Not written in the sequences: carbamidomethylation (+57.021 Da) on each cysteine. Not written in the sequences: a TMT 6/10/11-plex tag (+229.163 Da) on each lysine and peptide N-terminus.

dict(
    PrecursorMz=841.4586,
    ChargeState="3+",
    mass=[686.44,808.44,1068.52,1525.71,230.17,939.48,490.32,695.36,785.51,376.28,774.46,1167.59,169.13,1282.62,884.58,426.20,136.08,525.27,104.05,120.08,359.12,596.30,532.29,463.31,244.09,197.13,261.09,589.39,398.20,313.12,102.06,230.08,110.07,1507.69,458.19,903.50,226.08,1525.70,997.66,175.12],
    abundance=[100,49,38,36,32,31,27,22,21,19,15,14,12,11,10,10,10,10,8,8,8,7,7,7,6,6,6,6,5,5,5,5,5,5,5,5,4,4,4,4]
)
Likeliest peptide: SNTYLMEVDNELVVPVNK
Assignment confidence: near certain
Other possibilities: none
Elemental formula: C106[13C]8H186N24[15N]2O35S
Mass error: +1.4 ppm
Intensity explained: 86%
Cleavages seen: 14 of 17
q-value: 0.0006
Source protein: Cytochrome c oxidase subunit 2 (ctaC, Q0KES8)
Protein positions: 174-191
Species: Cupriavidus necator
Stretches of unproven order: S1-T3, N10-E11
Matched peaks:
102.06	imm. E
104.05	imm. M
136.08	imm. Y
169.13	int(VP-CO)
197.13	int(VP)
226.08	int(NE-H2O)
230.08	int(DN)
230.17	intact tag
244.09	int(NE)
261.09	int(ME)
359.12	int(DNE)
376.28	y1
458.19	int(EVDN)
490.32	y2
532.29	b3
589.39	y3
686.44	y4
695.36	b4
785.51	y5
808.44	b5
884.58	y6
939.48	b6
997.66	y7
1068.52	b7
1167.59	b8
1282.62	b9
1507.69	b11-H2O
1525.71	b11

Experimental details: This one is from Cupriavidus necator H16. Digestion of the proteins employed trypsin. Run on Q Exactive. Fragment m/z values are singly charged equivalents where a charge could be assigned, and as recorded otherwise.